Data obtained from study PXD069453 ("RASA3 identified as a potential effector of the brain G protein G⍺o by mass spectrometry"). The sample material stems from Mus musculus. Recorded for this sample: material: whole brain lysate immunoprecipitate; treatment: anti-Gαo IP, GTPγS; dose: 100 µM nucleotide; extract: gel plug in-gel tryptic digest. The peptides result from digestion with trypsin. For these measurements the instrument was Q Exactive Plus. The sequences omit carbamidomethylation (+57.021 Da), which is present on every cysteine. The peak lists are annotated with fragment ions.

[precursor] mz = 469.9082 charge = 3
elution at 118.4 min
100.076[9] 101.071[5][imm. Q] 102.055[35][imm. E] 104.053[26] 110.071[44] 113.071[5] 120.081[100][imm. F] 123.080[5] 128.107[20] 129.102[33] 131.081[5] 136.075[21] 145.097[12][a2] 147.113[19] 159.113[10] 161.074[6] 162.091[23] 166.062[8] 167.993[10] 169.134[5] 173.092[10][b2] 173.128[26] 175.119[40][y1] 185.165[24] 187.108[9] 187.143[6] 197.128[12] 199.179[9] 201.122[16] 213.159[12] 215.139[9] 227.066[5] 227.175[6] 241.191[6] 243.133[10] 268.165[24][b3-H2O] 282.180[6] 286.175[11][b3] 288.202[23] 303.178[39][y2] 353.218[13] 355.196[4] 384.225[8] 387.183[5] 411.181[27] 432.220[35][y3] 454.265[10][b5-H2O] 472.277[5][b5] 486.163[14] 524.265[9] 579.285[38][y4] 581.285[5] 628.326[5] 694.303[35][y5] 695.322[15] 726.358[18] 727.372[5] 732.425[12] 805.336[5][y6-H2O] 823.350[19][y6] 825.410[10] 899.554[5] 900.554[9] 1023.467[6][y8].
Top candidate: ATIVSLEDFEQR
Confidence: confident
Calculated monoisotopic mass: 1406.7042 Da | Precursor error: -1.0 ppm | Share of listed intensity explained: 42% | Backbone bonds with an ion: 10 of 11 | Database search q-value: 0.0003 | From protein: Nuclear distribution protein nudE-like 1 (Ndel1, Q9ERR1) | Position in protein: 131-142 | Protein's organism: Mus musculus